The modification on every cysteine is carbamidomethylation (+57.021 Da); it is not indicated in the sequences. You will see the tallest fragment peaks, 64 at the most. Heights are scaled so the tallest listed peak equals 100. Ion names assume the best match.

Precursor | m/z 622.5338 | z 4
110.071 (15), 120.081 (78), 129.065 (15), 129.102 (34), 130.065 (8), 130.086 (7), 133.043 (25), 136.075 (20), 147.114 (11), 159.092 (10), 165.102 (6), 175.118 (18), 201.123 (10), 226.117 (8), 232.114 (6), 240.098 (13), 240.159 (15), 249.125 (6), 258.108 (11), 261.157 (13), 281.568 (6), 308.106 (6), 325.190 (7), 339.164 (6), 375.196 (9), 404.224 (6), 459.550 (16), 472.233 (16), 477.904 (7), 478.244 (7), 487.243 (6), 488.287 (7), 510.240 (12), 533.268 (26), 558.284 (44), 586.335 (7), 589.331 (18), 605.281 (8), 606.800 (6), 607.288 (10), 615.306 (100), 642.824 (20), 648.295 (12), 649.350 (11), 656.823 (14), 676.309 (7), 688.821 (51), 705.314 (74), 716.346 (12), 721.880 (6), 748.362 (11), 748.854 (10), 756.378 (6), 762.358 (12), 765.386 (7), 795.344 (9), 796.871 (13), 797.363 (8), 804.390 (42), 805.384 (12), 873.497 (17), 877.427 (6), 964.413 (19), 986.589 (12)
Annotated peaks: 175.118 (y1), 404.224 (y3), 533.268 (y4), 648.295 (y5), 705.314 (y6), 804.390 (y7), 964.413 (y8), 558.284 (b9 2+), 615.306 (b10 2+), 688.821 (b11 2+), 459.550 (b11 3+), 762.358 (b12 2+), 649.350 (b5-H2O), 308.106 (int. FC), 120.081 (immonium F), 133.043 (immonium C(cam))
Candidates:
#1 RQRPEVFSDNM[+15.9949]FCVGDETQR 0.99
Mods: oxidation on M11
Formula: C102H159N33O36S2
Precursor mass error: -0.2 ppm
Protein: Complement C1r subcomponent-like protein (C1RL, Q9NZP8)
Protein positions: 409-428
Taxon: Homo sapiens
Neutral mass: 2486.106 Da

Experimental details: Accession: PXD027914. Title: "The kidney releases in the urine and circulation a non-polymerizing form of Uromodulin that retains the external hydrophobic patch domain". The analysed material came from Homo sapiens. The study asks whether a non-polymerizing form of uromodulin that keeps the external hydrophobic patch (THP+EHP) exists in urine and serum. Uromodulin was immunoprecipitated from human urine (after removing polymerizing THP) or from serum and digested with trypsin or chymotrypsin to map its C terminus by LC-MS/MS with different fragmentation modes. Sample conditions: material: urine; method: Orbitrap Exploris 480, FAIMS 3 compensation voltages, 180 min gradient. The digestion used trypsin. Fragmentation technique: HCD.